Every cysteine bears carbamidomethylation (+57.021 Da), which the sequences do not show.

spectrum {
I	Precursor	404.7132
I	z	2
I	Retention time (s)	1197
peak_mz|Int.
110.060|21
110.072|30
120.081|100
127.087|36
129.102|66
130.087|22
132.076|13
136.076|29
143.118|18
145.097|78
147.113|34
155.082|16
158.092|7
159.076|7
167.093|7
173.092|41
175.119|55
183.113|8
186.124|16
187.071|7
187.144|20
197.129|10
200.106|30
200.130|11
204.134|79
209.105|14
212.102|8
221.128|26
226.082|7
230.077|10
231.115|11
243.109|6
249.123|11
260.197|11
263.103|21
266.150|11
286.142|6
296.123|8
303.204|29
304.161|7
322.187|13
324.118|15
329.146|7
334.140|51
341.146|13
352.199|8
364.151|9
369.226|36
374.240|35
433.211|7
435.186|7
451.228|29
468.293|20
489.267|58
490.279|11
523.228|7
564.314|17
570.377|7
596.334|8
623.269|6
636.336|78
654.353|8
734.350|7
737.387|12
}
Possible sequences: {"ATFDAVGK": 0.99}
Modifications: none
Formula: C36H57N9O12
Matched intensity: 58%
Cleavages seen: 7 of 7
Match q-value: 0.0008
From protein: EF-hand domain-containing protein (GEV33_003189, A0A8J6HQ82)
Position in protein: 202-209
Observed mass: 807.412 Da
Order not fixed by the main ion series: none
Ion assignments:
120.081,imm(F)
204.134,y2
636.336,y6
145.097,a2
129.102,y1-H2O
489.267,y5
334.140,int FDA
173.092,b2
374.240,y4
147.113,y1
303.204,y3
221.128,int TF-CO
130.087,y1-NH3
263.103,int FD
155.082,b2-H2O
186.124,y2-H2O
737.387,y7
249.123,int TF
364.151,int TFD
187.071,int DA
159.076,int DA-CO
435.186,b4
433.211,int FDAV
286.142,int DAV

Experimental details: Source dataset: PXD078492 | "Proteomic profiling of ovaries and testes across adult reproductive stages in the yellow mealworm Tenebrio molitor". The sample was obtained from Tenebrio molitor. Protein cleavage by trypsin. The fragmentation method was HCD, and the measurements were made on Q Exactive HF.